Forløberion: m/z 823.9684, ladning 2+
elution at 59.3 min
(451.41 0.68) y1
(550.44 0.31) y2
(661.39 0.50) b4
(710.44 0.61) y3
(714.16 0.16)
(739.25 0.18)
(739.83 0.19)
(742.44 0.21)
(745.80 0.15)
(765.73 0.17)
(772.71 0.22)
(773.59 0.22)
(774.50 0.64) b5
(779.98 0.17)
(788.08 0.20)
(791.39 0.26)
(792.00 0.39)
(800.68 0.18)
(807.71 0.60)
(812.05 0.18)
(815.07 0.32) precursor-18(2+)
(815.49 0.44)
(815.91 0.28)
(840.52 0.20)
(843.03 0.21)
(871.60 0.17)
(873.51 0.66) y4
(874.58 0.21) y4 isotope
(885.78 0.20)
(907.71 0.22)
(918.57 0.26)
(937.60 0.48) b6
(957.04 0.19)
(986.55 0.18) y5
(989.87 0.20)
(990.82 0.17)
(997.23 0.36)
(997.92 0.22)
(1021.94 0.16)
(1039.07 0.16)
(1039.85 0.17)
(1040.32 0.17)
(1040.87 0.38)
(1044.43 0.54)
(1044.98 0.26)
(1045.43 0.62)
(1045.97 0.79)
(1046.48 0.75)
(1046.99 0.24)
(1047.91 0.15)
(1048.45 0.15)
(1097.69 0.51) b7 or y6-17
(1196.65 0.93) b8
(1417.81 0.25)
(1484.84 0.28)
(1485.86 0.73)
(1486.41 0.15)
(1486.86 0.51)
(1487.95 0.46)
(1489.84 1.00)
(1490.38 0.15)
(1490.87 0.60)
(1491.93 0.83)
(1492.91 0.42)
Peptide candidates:
1) [+304.2071]-GGNQLYC[+57.0215]VK[+304.2071] - 0.98
Mods: a TMTpro tag on the N-terminus, carbamidomethylation on C7 and a TMTpro tag on K9 | Chemical formula: C60[13C]14H121N15[15N]4O20S | Theoretical neutral mass: 1645.9107 Da | Error: +7.0 ppm | Bonds covered: 5 of 8 | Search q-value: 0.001

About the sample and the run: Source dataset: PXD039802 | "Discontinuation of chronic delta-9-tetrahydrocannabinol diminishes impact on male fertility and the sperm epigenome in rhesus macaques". The specimen is from Macaca mulatta. Conditions of this sample: run type: fraction series; material: seminal fluid; mixed conditions: pre-THC, moderate THC, heavy THC and post-discontinuation samples plus pooled reference. The protease used was trypsin. Acquired on Orbitrap Fusion. MS2 resolution: low (0.5 m/z tolerance).